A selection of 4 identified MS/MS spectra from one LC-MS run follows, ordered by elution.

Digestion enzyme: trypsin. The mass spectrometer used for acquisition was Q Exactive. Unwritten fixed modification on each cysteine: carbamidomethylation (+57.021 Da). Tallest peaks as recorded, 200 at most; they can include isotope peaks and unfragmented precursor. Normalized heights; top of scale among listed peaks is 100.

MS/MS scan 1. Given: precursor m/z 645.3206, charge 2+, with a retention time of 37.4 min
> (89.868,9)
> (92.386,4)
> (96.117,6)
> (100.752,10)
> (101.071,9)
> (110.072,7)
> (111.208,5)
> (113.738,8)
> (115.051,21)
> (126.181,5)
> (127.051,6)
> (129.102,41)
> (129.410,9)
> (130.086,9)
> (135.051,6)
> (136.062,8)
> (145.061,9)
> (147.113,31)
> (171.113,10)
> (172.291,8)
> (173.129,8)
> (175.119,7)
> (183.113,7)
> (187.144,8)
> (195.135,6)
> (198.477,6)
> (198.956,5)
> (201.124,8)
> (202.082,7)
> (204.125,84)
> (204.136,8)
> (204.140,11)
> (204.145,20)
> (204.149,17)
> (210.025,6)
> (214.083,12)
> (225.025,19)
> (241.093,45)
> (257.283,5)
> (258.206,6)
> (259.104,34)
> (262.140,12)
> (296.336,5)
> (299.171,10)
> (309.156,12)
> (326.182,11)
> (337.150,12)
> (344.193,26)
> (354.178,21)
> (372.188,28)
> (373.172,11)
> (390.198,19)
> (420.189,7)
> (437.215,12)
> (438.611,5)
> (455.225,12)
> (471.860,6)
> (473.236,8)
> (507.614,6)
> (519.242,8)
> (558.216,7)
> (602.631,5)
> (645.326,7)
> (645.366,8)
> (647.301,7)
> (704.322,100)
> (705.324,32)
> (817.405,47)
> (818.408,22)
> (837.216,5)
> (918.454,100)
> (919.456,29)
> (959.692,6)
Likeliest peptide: GGGSLTLGQEQDK
Est. probability: 99%
PTMs: none
Residues whose order the peaks leave open: G3-S4
Peak annotations:
101.071  immonium Q
115.051  b2+
127.051  internal-GS-H2O
129.102  y1-H2O+
130.086  y1-NH3+
145.061  internal-GS
147.113  y1+
171.113  internal-LG
173.129  internal-SL-CO
183.113  internal-SL-H2O
201.124  internal-SL
202.082  internal-GGS
241.093  b4-H2O+
259.104  b4+
262.140  y2+
299.171  internal-LGQ
344.193  a5+
354.178  b5-H2O+
372.188  b5+
373.172  y3-NH3+
390.198  y3+
455.225  b6-H2O+
473.236  b6+
519.242  y4+
645.326  precursor++
647.301  y5+
704.322  y6+
705.324  y6+ M+1
817.405  y7+
818.408  y7+ M+1
918.454  y8+
919.456  y8+ M+1

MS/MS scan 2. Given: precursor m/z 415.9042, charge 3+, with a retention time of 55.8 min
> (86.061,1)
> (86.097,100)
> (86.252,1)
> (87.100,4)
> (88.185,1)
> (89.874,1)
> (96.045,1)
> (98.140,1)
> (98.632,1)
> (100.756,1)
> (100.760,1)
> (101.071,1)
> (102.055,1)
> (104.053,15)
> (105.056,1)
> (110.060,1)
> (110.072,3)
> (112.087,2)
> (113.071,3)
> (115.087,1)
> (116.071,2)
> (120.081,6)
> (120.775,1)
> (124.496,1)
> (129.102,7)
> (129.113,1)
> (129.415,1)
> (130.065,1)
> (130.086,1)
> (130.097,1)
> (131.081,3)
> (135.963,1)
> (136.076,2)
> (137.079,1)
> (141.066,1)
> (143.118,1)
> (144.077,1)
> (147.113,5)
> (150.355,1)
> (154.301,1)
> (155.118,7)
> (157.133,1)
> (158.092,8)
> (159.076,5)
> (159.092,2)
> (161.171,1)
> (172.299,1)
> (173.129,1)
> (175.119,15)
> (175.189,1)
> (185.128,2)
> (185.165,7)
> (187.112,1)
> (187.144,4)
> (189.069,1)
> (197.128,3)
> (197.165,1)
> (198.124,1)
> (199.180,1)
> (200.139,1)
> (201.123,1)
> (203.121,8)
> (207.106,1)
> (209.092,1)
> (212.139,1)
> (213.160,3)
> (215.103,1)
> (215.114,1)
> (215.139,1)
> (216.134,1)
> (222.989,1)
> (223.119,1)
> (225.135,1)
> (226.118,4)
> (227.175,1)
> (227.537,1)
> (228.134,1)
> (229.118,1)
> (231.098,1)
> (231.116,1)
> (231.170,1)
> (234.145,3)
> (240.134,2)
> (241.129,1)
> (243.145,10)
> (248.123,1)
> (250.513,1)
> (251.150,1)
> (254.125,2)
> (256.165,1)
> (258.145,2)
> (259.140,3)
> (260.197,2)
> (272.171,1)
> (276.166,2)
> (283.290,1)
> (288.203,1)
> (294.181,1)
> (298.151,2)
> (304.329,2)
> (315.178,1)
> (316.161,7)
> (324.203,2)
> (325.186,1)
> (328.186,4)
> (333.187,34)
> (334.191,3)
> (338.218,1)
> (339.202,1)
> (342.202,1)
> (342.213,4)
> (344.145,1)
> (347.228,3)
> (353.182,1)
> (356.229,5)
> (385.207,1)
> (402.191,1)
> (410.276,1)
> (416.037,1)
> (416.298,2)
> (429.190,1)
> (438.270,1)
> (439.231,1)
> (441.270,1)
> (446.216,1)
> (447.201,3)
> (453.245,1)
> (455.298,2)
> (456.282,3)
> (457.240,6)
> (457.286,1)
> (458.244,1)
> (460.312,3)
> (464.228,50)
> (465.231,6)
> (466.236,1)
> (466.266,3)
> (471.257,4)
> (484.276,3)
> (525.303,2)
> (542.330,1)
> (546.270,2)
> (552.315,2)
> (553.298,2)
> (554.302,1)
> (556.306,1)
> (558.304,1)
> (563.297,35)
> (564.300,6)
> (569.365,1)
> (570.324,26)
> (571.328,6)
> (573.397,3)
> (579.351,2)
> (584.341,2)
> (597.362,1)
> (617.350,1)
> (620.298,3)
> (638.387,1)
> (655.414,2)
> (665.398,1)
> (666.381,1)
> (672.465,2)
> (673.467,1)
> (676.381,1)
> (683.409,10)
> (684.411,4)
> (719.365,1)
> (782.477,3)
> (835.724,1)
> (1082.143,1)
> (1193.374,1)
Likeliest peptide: NKVDLIVMGTR
Est. probability: 99%
PTMs: none
Residues whose order the peaks leave open: N1-K2
Peak annotations:
86.097  immonium L/I
87.100  immonium L/I M+1
104.053  immonium M
105.056  immonium M M+1
112.087  immonium R-NH3
113.071  b2-H2O++
129.113  immonium R
131.081  internal-GT-CO
141.066  internal-GT-H2O
158.092  y1-NH3+
159.076  internal-GT
175.119  y1+
185.165  internal-IV-CO
189.069  internal-MG
199.180  internal-LI-CO
201.123  internal-DL-CO
203.121  internal-VM-CO
213.160  internal-IV
215.103  internal-VD
225.135  b2-H2O+
226.118  b2-NH3+
227.175  internal-LI
229.118  internal-DL
231.116  internal-VM
243.145  b2+
259.140  y2-NH3+
276.166  y2+
315.178  y3-H2O+
316.161  y3-NH3+
324.203  b3-H2O+
325.186  b3-NH3+
328.186  internal-VDL
333.187  y3+
334.191  y3+ M+1
342.202  internal-DLI
342.213  b3+
439.231  b4-H2O+
441.270  internal-VDLI
446.216  y4-H2O+
447.201  y4-NH3+
456.282  internal-KVDL
457.240  b4+
457.286  internal-LIVM
458.244  b4+ M+1
464.228  y4+
465.231  y4+ M+1
466.236  y4+ M+2
542.330  a5+
546.270  y5-NH3+
552.315  b5-H2O+
553.298  b5-NH3+
554.302  b5-NH3+ M+1
563.297  y5+
564.300  y5+ M+1
570.324  b5+
571.328  b5+ M+1
655.414  a6+
665.398  b6-H2O+
666.381  b6-NH3+
676.381  y6+
683.409  b6+
684.411  b6+ M+1
782.477  b7+

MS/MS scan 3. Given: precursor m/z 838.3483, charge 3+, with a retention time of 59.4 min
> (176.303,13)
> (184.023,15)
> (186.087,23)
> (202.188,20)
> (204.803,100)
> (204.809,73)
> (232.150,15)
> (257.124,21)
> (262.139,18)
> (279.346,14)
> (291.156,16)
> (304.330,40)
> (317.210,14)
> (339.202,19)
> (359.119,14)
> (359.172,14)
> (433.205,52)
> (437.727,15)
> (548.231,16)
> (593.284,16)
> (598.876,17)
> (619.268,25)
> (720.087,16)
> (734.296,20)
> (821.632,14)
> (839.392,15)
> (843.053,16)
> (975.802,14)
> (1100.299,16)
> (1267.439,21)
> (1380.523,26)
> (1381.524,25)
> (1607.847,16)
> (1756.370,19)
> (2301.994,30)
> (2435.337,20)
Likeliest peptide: AGQDDFEEIKLDEECDADGNDK
Est. probability: 90%
PTMs: only the fixed ones
Residues whose order the peaks leave open: A1-Q3, D4-K10, D12-C15, G19-N20, D21-K22
Peak annotations:
257.124  b3+
262.139  y2+
359.119  internal-QDD
433.205  y4+
548.231  y5+
619.268  y6+
734.296  y7+
1267.439  y11+
1380.523  y12+
1381.524  y12+ M+1

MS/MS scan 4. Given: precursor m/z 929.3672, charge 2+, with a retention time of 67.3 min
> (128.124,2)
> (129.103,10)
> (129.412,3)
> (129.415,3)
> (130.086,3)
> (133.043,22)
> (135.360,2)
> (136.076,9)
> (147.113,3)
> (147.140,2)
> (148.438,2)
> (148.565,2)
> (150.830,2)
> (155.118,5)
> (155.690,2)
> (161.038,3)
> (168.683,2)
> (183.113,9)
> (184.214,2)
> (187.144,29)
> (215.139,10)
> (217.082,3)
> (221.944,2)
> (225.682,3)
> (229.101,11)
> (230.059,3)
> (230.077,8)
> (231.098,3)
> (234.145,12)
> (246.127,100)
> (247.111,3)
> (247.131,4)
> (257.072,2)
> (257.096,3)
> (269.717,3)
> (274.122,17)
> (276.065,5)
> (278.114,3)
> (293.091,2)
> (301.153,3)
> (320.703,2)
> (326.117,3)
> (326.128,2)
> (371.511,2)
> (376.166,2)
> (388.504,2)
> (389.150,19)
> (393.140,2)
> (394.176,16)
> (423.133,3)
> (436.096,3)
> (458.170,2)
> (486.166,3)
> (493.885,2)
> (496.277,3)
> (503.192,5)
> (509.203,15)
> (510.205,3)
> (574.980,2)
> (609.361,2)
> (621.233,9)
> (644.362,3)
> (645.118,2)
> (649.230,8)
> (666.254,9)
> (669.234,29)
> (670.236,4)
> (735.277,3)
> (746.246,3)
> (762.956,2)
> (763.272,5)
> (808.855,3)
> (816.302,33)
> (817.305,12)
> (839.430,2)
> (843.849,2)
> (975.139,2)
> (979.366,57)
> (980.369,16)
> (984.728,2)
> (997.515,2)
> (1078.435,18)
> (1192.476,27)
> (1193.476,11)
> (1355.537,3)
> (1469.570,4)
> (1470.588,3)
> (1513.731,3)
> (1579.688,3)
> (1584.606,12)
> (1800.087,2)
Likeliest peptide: CLDNYNVYFCDCSK
Est. probability: 99%
PTMs: only the fixed ones
Residues whose order the peaks leave open: C1-L2
Peak annotations:
129.103  y1-H2O+
130.086  y1-NH3+
133.043  a1+
136.076  immonium Y
147.113  y1+
230.077  internal-DN
234.145  y2+
246.127  a2+
247.131  a2+ M+1
274.122  b2+
276.065  internal-CD
278.114  internal-NY
376.166  y3-H2O+
389.150  b3+
393.140  internal-DNY
394.176  y3+
423.133  internal-FCD
436.096  internal-CDC
486.166  b4-NH3+
503.192  b4+
509.203  y4+
510.205  y4+ M+1
649.230  b5-NH3+
666.254  b5+
669.234  y5+
670.236  y5+ M+1
763.272  b6-NH3+
816.302  y6+
817.305  y6+ M+1
979.366  y7+
980.369  y7+ M+1
1078.435  y8+
1192.476  y9+
1193.476  y9+ M+1
1355.537  y10+
1469.570  y11+
1584.606  y12+